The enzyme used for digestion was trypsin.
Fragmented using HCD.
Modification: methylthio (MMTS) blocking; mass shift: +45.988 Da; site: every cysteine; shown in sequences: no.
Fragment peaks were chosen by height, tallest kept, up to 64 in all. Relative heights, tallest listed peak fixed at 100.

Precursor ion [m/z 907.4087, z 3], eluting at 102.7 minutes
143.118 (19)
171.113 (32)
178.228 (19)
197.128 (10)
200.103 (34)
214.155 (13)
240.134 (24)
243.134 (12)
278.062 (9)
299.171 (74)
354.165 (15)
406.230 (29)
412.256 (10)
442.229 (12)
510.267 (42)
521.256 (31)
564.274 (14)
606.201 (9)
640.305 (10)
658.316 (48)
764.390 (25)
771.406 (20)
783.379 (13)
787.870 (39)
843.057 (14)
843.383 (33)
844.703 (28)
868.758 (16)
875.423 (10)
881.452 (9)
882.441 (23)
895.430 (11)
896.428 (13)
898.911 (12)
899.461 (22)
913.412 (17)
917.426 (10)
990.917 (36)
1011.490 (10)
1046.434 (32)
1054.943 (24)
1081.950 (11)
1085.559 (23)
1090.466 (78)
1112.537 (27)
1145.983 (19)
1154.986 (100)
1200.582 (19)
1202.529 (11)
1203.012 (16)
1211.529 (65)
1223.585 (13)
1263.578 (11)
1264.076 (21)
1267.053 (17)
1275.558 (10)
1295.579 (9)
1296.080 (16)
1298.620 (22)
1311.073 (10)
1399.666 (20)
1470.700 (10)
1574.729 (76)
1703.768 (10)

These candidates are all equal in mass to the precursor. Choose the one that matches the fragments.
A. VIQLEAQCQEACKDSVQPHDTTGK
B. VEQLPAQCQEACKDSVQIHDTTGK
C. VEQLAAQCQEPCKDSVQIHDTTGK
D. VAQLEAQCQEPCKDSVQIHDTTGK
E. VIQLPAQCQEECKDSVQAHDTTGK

D: VAQLEAQCQEPCKDSVQIHDTTGK.

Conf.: 0.99
Fragment matches: y4 = 406.230; y5 = 521.256; y6 = 658.316; y7 = 771.406; y8 = 899.461; y10 = 1085.559; y11 = 1200.582; y14 = 1574.729; y14++ = 787.870; y15 = 1703.768; y17++ = 990.917; y18++ = 1054.943; y19++ = 1090.466; y20++ = 1154.986; y21++ = 1211.529; y22++ = 1275.558; y23++ = 1311.073; b2 = 171.113; b3 = 299.171; b4 = 412.256; y6-H2O = 640.305; y8-H2O = 881.452; y15-H2O++ = 843.383; y18-NH3++ = 1046.434; y19-NH3++ = 1081.950; y20-H2O++ = 1145.983; y21-H2O++ = 1202.529; y21-NH3++ = 1203.012; y22-NH3++ = 1267.053; a2 = 143.118; int. AQ = 200.103; int. LE = 243.134; int. QC = 278.062; int. AQLE = 442.229
Likely also present: SGAQATWTEVSWPHEK (2+, m/z 907.43): y4 = 510.267; y6 = 783.379; y7 = 882.441; y8 = 1011.490; y9 = 1112.537; y10 = 1298.620; y11 = 1399.666; y12 = 1470.700